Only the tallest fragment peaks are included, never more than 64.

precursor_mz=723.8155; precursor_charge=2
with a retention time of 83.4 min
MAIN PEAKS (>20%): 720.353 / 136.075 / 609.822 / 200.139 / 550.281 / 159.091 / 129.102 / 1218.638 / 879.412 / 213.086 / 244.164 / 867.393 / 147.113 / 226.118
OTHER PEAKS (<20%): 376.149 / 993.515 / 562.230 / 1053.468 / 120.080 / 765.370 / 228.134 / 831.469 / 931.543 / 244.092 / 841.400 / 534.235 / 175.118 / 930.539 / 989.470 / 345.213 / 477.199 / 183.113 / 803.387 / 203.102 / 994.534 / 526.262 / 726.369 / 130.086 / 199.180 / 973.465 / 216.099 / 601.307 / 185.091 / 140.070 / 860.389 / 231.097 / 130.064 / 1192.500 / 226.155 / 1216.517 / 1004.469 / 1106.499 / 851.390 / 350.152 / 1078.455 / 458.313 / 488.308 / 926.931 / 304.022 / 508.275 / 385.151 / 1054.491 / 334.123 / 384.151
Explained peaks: y1+ (147.113) | y2+ (244.164) | y3+ (345.213) | y4+ (508.275) | y6+ (720.353) | y7+ (867.393) | y8+ (1053.468) | y9+ (1216.517) | b2+ (231.097) | y1-H2O+ (129.102) | y1-NH3+ (130.086) | y2-H2O+ (226.155) | y7-CH4SO+ (803.387) | y8-CH4SO+ (989.470) | b2-H2O+ (213.086) | b3-H2O+ (376.149) | b4-H2O+ (562.230) | a2+ (203.102) | internal PDYT (477.199) | Y immonium (136.075) | W immonium (159.091)
Best candidate: ETYWM[+15.9949]PDYTPK (confident)
Modifications: oxidation on M5
Calculated mass: 1445.6173 Da
Mass error: -0.6 ppm
Share of listed intensity explained: 44%
Backbone bonds with an ion: 8 of 10
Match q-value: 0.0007
From protein: Form I ribulose bisphosphate carboxylase large subunit (JAZ07_16005, A0A9E4N5G2)
Neutral mass: 1445.616 Da
Order not fixed by the main ion series: E1-T2, P6-D7

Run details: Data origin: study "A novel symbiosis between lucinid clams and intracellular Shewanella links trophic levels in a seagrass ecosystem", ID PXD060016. Metaproteomic study of gill tissue from the lucinid clam Loripes orbiculatus collected in intertidal seagrass meadows at two sites, characterising the sulfur-oxidizing symbiont and a novel intracellular Shewanella symbiont. Twenty specimens (10 per site) were analysed. The protease here was trypsin. The mass spectrometer used was Q Exactive HF, with HCD as the fragmentation method.